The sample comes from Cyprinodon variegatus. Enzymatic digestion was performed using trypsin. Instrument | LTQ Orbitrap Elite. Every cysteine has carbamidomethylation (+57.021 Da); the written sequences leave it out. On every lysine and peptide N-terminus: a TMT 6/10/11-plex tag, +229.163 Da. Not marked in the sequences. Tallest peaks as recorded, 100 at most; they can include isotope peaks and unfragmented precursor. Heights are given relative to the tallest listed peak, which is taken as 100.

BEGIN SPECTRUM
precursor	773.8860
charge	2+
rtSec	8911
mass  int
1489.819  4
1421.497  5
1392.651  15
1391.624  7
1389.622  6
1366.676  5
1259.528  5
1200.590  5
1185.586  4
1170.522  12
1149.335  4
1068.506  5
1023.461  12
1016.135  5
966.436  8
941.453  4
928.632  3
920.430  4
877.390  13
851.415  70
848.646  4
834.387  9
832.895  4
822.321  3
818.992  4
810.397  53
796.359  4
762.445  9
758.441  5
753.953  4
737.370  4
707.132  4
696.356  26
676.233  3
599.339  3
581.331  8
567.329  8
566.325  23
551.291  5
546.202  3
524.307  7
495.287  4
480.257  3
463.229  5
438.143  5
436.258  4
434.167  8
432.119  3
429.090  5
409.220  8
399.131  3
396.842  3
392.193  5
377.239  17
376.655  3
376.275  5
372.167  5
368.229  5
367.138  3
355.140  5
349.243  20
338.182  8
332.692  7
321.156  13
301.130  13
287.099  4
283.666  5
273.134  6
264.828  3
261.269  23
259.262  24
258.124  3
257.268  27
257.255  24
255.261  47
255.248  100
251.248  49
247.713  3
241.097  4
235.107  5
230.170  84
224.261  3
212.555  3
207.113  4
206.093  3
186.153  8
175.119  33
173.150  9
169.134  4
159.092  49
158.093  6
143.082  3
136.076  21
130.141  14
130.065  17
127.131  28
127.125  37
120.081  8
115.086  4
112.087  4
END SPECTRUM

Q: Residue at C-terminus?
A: Arginine, R.

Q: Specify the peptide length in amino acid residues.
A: 11 residues.

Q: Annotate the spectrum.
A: 230.170 cleaved tag | 851.415 y7 | 810.397 b5 | 159.092 immonium W | 127.125 reporter | 175.119 y1 | 127.131 reporter | 696.356 b4 | 136.076 immonium Y | 349.243 a1 | 377.239 b1 | 130.141 reporter | 321.156 y2-NH3 | 1023.461 y9 | 1170.522 y10 | 834.387 y7-NH3 | 409.220 y3 | 120.081 immonium F | 434.167 internal-FGN[+0.9840]N | 581.331 b3 | 338.182 y2 | 966.436 y8 | 524.307 b2 | 158.093 y1-NH3 | 372.167 internal-NWA | 551.291 y5 | 392.193 y3-NH3 | 463.229 y4-NH3 | 112.087 immonium R-NH3 | 287.099 internal-GN[+0.9840]N | 737.370 y6 | 480.257 y4

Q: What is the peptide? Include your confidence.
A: FFGN[+0.9840]NWAAAYR (secure)